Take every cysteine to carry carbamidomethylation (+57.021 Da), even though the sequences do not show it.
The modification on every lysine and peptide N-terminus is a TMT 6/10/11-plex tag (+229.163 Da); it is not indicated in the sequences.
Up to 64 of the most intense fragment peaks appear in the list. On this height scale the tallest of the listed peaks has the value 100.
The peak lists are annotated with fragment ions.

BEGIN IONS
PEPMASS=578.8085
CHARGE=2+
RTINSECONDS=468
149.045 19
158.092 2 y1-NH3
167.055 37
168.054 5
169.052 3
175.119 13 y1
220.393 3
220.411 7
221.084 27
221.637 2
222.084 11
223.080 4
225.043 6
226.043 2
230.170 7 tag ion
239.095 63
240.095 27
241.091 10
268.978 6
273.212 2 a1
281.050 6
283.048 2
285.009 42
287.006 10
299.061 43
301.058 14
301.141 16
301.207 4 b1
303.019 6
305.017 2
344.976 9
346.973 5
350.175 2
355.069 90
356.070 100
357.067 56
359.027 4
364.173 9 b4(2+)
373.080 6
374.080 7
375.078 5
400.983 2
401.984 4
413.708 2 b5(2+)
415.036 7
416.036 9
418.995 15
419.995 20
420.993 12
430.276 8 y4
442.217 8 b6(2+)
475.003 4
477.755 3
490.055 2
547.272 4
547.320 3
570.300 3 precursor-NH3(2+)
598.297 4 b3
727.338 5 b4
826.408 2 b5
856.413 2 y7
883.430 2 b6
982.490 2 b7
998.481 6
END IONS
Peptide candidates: {"ACHEVGVR": "probable"}
Modified residues: only the fixed ones
Mass error: +0.2 ppm
From protein: DNA repair protein RadC (radC, A0A6P1ZHC8)
Order not shown by the fragments: C2-H3

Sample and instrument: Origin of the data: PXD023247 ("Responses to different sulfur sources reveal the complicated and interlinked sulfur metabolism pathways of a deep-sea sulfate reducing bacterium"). The specimen is from Oceanidesulfovibrio marinus. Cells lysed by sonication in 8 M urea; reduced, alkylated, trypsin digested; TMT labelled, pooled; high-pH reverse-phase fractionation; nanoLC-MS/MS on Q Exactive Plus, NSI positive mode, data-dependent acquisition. Recorded for this sample: run type: fraction series; strain: CS1; material: cells. The digestion used trypsin. Instrument = Q Exactive Plus; fragmentation = HCD.